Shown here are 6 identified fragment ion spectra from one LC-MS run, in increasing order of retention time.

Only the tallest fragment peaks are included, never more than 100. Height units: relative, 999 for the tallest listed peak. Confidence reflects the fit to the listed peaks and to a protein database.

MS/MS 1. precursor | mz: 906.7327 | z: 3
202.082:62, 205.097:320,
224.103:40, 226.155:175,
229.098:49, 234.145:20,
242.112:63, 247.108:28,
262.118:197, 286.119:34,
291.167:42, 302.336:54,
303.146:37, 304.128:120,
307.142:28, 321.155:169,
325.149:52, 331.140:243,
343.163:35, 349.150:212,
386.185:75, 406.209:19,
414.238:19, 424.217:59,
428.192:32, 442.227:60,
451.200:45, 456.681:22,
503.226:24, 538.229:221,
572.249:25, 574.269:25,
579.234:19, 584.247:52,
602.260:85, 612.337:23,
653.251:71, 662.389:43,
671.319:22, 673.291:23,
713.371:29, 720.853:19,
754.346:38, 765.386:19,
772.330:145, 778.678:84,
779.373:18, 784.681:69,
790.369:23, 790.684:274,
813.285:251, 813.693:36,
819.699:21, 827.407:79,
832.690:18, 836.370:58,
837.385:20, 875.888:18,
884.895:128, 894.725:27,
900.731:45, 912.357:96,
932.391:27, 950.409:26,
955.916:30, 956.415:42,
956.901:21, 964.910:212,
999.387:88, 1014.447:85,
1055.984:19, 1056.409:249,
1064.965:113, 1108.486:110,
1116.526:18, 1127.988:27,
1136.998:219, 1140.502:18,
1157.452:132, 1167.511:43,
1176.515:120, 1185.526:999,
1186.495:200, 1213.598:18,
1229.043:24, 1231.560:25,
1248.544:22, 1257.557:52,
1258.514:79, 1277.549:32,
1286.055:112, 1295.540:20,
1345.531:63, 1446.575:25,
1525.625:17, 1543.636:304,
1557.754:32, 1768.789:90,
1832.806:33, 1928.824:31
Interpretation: FGGSPGSTVC[+57.0215]PKPTSTTGSVC[+57.0215]DSC[+57.0215]GSK
Certainty: 0.99
What each peak is: {"y2": 234.15, "y3": 291.17, "y4": 451.20, "y5": 538.23, "y6": 653.25, "y7": 813.29, "y8": 912.36, "y8++": 456.68, "y9": 999.39, "y10": 1056.41, "y11": 1157.45, "y11++": 579.23, "y12": 1258.51, "y13": 1345.53, "y14": 1446.58, "y15": 1543.64, "y15++": 772.33, "y16++": 836.37, "y17": 1768.79, "y17++": 884.90, "y18": 1928.82, "y18++": 964.91, "y19++": 1014.45, "y20++": 1064.97, "y21++": 1108.49, "y22++": 1137.00, "y23++": 1185.53, "y24++": 1229.04, "y24+++": 819.70, "y25++": 1257.56, "y26++": 1286.06, "b2": 205.10, "b3": 262.12, "b4": 349.15, "b6": 503.23, "b9": 790.37, "b10": 950.41, "y15-H2O": 1525.63, "y17-H2O++": 875.89, "y18-H2O++": 955.92, "y22-H2O++": 1127.99, "y23-H2O++": 1176.52, "y25-H2O++": 1248.54, "b4-H2O": 331.14, "b5-H2O": 428.19, "b7-H2O": 572.25, "b8-H2O": 673.29, "b10-H2O": 932.39, "b26-H2O++": 1277.55, "a4": 321.16, "prec-H2O+++": 900.73, "internal GGS": 202.08, "internal GSP-H2O": 224.10, "internal PK": 226.16, "internal GSP": 242.11, "internal PGST": 343.16, "internal C[+57.0215]PK": 386.19, "internal KPTS": 414.24, "internal PGSTV": 442.23, "internal PGSTVC[+57.0215]": 602.26, "internal PKPTST": 612.34, "y18-H2O++ isotope": 956.42}

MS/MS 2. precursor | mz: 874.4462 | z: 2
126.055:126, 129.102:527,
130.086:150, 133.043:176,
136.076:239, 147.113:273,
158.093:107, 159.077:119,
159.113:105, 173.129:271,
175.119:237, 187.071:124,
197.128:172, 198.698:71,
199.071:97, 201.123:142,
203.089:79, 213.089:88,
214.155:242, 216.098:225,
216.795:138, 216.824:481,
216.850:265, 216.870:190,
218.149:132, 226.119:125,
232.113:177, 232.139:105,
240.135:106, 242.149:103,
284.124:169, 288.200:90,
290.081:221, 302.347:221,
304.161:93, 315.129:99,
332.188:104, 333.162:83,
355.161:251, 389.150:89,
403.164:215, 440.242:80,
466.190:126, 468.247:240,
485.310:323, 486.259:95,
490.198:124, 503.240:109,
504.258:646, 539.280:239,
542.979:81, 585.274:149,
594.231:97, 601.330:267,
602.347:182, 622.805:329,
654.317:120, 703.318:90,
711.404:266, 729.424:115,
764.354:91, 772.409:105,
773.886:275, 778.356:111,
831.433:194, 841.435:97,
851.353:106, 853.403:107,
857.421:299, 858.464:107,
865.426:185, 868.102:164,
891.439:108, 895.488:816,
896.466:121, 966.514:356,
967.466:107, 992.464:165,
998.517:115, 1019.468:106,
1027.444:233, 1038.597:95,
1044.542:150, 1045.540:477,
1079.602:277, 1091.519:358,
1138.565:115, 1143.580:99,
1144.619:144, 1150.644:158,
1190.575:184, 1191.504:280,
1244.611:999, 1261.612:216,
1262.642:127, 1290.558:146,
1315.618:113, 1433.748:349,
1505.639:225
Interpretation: DAQPDAALAPSPEPQIK
Certainty: 0.99
What each peak is: {"y1": 147.11, "y4": 485.31, "y6": 711.40, "y8": 895.49, "y9": 966.51, "y10": 1079.60, "y11": 1150.64, "y14": 1433.75, "b2": 187.07, "b3": 315.13, "b9": 853.40, "y1-H2O": 129.10, "y1-NH3": 130.09, "y12-H2O++": 602.35, "y15-H2O++": 772.41, "b8-H2O": 764.35, "b11-H2O": 1019.47, "a2": 159.08, "internal PDA": 284.12, "internal EPQ": 355.16, "internal EPQI": 468.25, "internal PDAALA": 539.28}

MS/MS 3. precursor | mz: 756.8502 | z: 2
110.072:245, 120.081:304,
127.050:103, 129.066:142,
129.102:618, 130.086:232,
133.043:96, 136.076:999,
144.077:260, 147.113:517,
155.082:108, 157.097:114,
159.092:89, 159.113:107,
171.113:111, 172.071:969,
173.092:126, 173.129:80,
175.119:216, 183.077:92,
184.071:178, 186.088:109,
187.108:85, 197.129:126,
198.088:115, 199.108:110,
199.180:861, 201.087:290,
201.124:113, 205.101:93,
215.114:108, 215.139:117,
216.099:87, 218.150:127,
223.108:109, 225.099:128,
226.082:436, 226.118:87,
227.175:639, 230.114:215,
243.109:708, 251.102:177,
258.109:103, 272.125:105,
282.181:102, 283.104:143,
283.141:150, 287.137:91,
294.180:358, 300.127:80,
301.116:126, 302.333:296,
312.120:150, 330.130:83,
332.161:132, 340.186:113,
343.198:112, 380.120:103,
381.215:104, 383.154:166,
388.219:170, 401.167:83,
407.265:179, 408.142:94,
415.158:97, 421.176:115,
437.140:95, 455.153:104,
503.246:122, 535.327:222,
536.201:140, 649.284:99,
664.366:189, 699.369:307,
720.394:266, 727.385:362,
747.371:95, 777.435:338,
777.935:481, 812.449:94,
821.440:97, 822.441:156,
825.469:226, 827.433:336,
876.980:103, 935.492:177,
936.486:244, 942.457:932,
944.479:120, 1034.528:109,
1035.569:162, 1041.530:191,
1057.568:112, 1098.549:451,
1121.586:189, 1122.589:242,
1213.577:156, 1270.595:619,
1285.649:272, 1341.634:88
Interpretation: NGAGDGVDYEQLFK
Certainty: 0.99
What each peak is: {"y1": 147.11, "y2": 294.18, "y3": 407.27, "y4": 535.33, "y5": 664.37, "y6": 827.43, "y7": 942.46, "y8": 1041.53, "y9": 1098.55, "y10": 1213.58, "y11": 1270.60, "y12": 1341.63, "b2": 172.07, "b3": 243.11, "b4": 300.13, "b5": 415.16, "y1-H2O": 129.10, "y1-NH3": 130.09, "b3-H2O": 225.10, "b3-NH3": 226.08, "b4-NH3": 283.10, "b6-NH3": 455.15, "a2": 144.08, "a3": 215.11, "internal GA": 129.07, "internal GV": 157.10, "internal GAG": 186.09, "internal EQ-CO": 230.11, "internal EQ": 258.11, "internal DGV": 272.13, "internal GAGD": 301.12, "internal DYE": 408.14, "internal DYEQ": 536.20, "immonium F": 120.08, "immonium Y": 136.08}

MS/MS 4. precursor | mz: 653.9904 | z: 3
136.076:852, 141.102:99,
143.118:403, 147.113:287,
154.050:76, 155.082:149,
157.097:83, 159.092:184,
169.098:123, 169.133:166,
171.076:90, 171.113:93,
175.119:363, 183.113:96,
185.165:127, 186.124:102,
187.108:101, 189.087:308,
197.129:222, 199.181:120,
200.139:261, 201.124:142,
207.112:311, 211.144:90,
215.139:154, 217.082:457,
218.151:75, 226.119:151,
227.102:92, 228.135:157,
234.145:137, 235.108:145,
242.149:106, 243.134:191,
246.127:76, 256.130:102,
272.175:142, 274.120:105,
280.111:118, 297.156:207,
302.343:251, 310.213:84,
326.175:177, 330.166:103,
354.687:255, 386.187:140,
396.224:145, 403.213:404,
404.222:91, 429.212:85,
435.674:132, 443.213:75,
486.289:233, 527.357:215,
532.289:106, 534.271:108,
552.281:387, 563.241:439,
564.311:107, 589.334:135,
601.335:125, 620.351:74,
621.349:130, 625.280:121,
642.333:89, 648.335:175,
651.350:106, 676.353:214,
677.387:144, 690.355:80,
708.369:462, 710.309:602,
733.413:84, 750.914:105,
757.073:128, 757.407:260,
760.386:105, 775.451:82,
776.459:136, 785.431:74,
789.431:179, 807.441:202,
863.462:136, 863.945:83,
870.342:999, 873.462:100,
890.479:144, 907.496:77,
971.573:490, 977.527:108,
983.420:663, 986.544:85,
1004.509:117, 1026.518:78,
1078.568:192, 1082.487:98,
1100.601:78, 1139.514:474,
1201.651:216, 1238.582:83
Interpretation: GIPASPGAAVGVIC[+57.0215]FC[+57.0215]PMR
Certainty: 0.99
What each peak is: {"y1": 175.12, "y3": 403.21, "y4": 563.24, "y5": 710.31, "y6": 870.34, "y6++": 435.67, "y7": 983.42, "y8": 1082.49, "y9": 1139.51, "y10": 1238.58, "b2": 171.11, "b8": 651.35, "b12": 977.53, "y3-NH3": 386.19, "a2": 143.12, "internal PGA": 226.12, "internal AVG": 228.14, "internal AAV": 242.15, "internal PAS": 256.13, "internal PGAA": 297.16, "internal PGAAV": 396.22}

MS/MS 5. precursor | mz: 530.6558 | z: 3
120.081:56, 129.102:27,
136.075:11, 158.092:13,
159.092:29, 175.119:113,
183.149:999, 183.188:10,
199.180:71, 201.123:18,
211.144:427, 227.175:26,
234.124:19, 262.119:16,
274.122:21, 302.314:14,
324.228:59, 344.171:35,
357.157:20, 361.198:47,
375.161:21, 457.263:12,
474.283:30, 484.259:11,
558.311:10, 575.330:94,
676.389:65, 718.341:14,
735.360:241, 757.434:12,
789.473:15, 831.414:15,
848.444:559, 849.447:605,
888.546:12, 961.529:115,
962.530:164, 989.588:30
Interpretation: ILNFITVIPHGPIR
Certainty: 0.90
What each peak is: {"y1": 175.12, "y6": 676.39, "y7": 789.47, "y8": 888.55, "y9": 989.59, "b2": 227.18, "y1-NH3": 158.09, "a2": 199.18, "immonium F": 120.08}

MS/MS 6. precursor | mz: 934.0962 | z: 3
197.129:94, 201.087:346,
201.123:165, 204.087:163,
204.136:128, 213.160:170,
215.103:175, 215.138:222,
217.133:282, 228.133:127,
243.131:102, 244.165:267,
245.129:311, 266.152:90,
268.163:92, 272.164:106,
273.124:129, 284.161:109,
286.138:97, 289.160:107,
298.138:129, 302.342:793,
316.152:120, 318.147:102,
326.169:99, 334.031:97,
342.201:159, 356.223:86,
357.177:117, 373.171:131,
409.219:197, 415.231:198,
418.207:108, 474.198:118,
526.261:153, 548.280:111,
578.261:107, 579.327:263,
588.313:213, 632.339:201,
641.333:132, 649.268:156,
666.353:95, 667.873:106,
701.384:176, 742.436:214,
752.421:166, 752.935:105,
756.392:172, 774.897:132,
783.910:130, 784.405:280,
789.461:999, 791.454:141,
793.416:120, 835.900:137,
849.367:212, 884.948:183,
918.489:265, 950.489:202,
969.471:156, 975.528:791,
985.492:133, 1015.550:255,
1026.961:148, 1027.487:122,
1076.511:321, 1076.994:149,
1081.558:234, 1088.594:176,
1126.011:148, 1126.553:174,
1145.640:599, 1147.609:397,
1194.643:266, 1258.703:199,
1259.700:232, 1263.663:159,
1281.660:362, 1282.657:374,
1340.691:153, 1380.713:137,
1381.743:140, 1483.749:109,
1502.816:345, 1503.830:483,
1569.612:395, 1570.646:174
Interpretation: AEMSMVVLEIKPNDDESDMEYVQK
Certainty: 0.90
What each peak is: {"y5": 666.35, "y13": 1569.61, "y14++": 849.37, "y17++": 1026.96, "y18++": 1076.51, "b2": 201.09, "b6": 649.27}

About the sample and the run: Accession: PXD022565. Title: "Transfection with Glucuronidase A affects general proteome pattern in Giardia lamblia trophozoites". Sample origin: Giardia duodenalis assemblage B. Recorded for this sample: strain: WBC6; material: trophozoites; genotype: wild type (untransfected); medium: modified TYI-S-33. Protease used: trypsin. Fragmentation: HCD; instrument: Q Exactive HF.